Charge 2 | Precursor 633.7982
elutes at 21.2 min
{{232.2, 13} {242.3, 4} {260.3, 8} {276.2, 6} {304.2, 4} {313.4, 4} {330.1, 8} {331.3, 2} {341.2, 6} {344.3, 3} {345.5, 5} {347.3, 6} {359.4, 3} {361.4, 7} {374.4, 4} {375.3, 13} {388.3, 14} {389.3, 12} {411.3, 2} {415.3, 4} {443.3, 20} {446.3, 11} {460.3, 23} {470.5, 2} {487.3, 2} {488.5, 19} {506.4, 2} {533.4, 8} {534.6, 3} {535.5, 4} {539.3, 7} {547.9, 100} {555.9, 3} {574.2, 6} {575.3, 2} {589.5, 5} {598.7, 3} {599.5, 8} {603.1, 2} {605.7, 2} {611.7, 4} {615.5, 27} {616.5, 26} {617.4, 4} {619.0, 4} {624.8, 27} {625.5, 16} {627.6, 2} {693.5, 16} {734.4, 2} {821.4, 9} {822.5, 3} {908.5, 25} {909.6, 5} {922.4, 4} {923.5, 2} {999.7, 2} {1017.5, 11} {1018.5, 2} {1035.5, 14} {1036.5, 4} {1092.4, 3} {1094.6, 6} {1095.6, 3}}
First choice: TAWSQC(cam)STIGR
Match confidence: 99%
Next best: none in contention
Mods: carbamidomethylation on C6; Molecular formula: C52H83N17O18S; Theoretical neutral mass: 1265.5823 Da; Intensity explained: 48%; Bond coverage: 7 of 10; Measured neutral mass: 1265.582 Da; Residues the ladder does not order: T1-A2, S4-Q5, S7-T8
Fragment assignments:
232.2	y2
341.2	b3-H2O
347.3	y6++
359.4	b3
446.3	y4 or b4
533.4	y5
534.6	y5 isotope
547.9	y9++
624.8	precursor-H2O++
693.5	y6
734.4	b6
821.4	y7 or b7
908.5	y8
909.6	y8 isotope
922.4	b8
923.5	b8 isotope
1017.5	b9-H2O
1035.5	b9
1036.5	b9 isotope
1092.4	b10
1094.6	y9
1095.6	y9 isotope

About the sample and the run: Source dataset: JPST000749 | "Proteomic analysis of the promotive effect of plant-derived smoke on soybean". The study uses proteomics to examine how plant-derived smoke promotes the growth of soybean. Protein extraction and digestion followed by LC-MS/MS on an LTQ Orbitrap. Recorded for this sample: organism: Glycine max (soybean). The protease here was trypsin. For these measurements the instrument was LTQ Orbitrap. Fragments were measured at unit resolution, so match them within 0.5 m/z.